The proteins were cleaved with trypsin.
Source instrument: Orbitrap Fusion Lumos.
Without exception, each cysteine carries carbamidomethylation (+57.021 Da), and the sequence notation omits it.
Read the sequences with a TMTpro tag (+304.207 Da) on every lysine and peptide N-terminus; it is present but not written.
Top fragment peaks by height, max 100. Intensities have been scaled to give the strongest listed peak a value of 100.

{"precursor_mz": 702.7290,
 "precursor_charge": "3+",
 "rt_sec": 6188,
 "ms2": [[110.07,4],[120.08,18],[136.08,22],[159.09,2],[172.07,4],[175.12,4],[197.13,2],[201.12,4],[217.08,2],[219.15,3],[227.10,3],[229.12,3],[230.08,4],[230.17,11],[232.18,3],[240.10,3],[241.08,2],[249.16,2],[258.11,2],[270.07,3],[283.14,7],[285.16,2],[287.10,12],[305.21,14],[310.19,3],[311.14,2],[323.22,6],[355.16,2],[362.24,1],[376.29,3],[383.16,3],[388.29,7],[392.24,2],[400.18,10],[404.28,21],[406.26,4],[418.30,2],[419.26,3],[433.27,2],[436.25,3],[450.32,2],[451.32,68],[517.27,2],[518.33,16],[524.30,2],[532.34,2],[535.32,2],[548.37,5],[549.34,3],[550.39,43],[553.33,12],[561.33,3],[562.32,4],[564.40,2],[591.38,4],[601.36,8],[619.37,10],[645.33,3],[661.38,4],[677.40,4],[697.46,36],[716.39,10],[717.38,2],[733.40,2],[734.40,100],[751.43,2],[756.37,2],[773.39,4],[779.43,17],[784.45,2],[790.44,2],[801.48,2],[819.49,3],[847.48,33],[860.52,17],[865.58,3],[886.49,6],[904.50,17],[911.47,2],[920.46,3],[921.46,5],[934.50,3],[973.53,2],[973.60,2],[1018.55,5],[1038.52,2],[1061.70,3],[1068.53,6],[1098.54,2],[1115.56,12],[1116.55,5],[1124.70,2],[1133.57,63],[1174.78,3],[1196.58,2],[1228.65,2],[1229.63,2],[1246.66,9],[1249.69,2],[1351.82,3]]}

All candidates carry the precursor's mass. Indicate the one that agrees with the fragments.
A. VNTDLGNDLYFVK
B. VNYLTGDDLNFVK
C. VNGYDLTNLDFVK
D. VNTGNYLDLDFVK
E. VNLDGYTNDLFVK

VNTDLGNDLYFVK, candidate A. Matched b and y fragment ions: 14 for A, 5 for B, 5 for C, 7 for D and 5 for E.

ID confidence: 0.99
Ions assigned: Imm-F (120.08); Imm-Y (136.08); internal GN (172.07); internal DL-CO (201.12); internal TD (217.08); internal DL (229.12); internal ND (230.08); internal YF-CO (283.14); internal LGN (285.16); internal GND (287.10); intact tag (305.21); internal YF (311.14); a(1) (376.29); internal DLGN (400.18); b(1) (404.28); y(1) (451.32); b(2) (518.33); y(2) (550.39); a(3) (591.38); b(3)-H2O (601.36); b(3) (619.37); y(3) (697.46); b(4)-H2O (716.39); b(4)-NH3 (717.38); b(4) (734.40); a(5) (819.49); b(5) (847.48); y(4) (860.52); b(6)-H2O (886.49); b(6) (904.50); y(5) (973.60); b(7) (1018.55); b(8)-H2O (1115.56); b(8)-NH3 (1116.55); b(8) (1133.57); b(9)-H2O (1228.65); b(9)-NH3 (1229.63); b(9) (1246.66)
Looks chimeric with: TFPEMQFFQQENVR, charge 3, m/z 702.35; its peaks: y(1) (175.12); y(4) (517.27); b(2) (553.33); y(5) (645.33); y(6) (773.39); b(4) (779.43); y(7) (920.46); b(6) (1038.52)